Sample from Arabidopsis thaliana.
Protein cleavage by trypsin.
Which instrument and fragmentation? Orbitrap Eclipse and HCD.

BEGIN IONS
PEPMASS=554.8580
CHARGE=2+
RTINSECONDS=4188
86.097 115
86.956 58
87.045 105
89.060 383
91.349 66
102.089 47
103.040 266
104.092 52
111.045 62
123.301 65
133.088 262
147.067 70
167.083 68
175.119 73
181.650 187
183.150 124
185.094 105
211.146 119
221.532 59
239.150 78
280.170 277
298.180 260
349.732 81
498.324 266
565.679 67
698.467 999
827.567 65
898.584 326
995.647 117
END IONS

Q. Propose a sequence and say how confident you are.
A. LPSLPLLTVR
Match probability: 0.99

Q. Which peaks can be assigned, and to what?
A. 175.119 -> y1 | 698.467 -> y6 | 349.732 -> y6++ | 898.584 -> y8 | 995.647 -> y9 | 498.324 -> y9++ | 211.146 -> b2 | 298.180 -> b3 | 280.170 -> b3-H2O | 183.150 -> a2 | 167.083 -> int(PS-H2O) | 185.094 -> int(PS) | 86.097 -> imm L/I